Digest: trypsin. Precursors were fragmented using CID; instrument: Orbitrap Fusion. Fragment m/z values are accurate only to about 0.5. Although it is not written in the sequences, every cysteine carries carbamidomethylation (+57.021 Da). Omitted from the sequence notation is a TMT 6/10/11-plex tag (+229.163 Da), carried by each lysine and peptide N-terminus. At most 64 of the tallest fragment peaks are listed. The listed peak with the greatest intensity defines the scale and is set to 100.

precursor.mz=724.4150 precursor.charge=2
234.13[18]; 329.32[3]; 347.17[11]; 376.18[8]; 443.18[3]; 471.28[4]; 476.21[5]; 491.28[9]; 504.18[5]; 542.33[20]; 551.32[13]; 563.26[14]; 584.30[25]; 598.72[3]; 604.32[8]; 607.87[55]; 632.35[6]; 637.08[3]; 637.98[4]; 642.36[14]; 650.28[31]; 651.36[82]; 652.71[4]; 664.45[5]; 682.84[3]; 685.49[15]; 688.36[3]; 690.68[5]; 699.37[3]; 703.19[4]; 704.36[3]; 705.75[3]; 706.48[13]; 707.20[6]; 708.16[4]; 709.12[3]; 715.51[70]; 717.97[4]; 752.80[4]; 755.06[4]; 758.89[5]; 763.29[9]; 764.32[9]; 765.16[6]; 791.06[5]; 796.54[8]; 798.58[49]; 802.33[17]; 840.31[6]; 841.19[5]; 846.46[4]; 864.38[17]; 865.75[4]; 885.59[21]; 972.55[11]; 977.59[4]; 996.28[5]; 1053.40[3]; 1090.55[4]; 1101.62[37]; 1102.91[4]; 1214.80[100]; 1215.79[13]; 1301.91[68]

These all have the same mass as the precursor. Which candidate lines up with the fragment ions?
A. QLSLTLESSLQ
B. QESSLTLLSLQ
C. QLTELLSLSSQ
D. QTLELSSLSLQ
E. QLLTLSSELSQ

E = QLLTLSSELSQ.

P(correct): 0.99
Fragment annotation: y2+ +SQ (234.13), y3+ +L (347.17), y4+ +E (476.21), y5+ +S (563.26), y6+ +S (650.28), y7+ +L (763.29), y8+ +T (864.38), y9+ +L (977.59), y10+ +L (1090.55), b2+ +QL (471.28), b3+ +L (584.30), b4+ +T (685.49), b5+ +L (798.58), b6+ +S (885.59), b7+ +S (972.55), b8+ +E (1101.62), b9+ +L (1214.80), b10+ +S (1301.91), y6-H2O+ (632.35), y8-H2O+ (846.46), prec-H2O++ (715.51), b9+ isotope (1215.79)